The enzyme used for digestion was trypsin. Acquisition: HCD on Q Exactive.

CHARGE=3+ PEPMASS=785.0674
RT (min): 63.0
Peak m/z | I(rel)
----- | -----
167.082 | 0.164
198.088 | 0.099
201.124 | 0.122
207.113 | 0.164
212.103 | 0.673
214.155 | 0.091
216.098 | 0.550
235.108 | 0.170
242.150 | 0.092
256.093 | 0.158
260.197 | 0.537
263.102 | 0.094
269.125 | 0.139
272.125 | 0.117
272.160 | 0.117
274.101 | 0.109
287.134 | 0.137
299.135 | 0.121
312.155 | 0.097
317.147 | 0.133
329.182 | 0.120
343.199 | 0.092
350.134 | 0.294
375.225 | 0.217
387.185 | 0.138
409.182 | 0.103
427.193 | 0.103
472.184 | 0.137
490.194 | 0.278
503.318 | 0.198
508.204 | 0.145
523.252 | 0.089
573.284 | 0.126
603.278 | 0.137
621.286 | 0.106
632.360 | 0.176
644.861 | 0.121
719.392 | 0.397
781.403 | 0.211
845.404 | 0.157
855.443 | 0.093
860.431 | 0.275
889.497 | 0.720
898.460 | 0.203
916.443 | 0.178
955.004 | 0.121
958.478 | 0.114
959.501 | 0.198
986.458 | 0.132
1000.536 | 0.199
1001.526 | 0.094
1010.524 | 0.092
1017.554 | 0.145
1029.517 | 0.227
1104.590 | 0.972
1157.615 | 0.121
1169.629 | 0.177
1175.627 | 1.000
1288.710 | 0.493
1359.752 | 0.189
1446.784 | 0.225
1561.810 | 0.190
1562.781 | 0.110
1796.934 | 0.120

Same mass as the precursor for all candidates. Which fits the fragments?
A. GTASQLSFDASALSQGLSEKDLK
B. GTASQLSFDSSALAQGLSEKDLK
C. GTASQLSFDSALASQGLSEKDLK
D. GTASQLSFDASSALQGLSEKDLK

Answer: C (GTASQLSFDSALASQGLSEKDLK).

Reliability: firm, 99%
Ion assignments:
260.197	y2
375.225	y3
503.318	y4
632.360	y5
719.392	y6
889.497	y8
1017.554	y9
1104.590	y10
1175.627	y11
1288.710	y12
644.861	y12 2+
1359.752	y13
1446.784	y14
1561.810	y15
781.403	y15 2+
898.460	y17 2+
955.004	y18 2+
317.147	b4
1000.536	y9-NH3
1157.615	y11-H2O
1010.524	y19-NH3 2+
212.103	b3-H2O
299.135	b4-H2O
427.193	b5-H2O
198.088	int(SQ-H2O)
201.124	int(LS)
207.113	int(SF-CO)
214.155	int(QL-CO)
216.098	int(SQ)
235.108	int(SF)
242.150	int(QL)
256.093	int(DSA-H2O)
263.102	int(FD)
269.125	int(ASQ-H2O)
272.160	int(SAL)
274.101	int(DSA)
287.134	int(ASQ)
329.182	int(SQL)
343.199	int(SALA)
350.134	int(SFD)
387.185	int(DSAL)